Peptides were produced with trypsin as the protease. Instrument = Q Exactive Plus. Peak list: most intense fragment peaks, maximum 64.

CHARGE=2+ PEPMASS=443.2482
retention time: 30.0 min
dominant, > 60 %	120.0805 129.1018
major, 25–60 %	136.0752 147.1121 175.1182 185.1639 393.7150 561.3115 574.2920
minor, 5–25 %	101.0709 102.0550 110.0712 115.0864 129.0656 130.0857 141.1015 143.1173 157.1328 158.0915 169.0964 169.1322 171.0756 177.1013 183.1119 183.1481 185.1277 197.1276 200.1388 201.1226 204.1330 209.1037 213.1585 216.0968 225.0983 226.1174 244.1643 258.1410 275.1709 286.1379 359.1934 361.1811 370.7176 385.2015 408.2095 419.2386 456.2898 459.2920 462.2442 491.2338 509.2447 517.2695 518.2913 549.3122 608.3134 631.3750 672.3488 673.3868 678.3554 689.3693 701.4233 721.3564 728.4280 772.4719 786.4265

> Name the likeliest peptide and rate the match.
VPQVWTR 90%

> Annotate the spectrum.
101.0709,immonium Q
158.0915,y1-NH3
169.1322,a2
175.1182,y1
197.1276,b2
385.2015,y6-NH3^2+
393.7150,y6^2+
462.2442,y3
561.3115,y4
672.3488,y5-NH3
689.3693,y5
786.4265,y6

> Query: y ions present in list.
y1, y3, y4, y5 and y6.

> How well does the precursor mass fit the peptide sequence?
Error in ppm: -5.6 (calculated m/z 443.2507).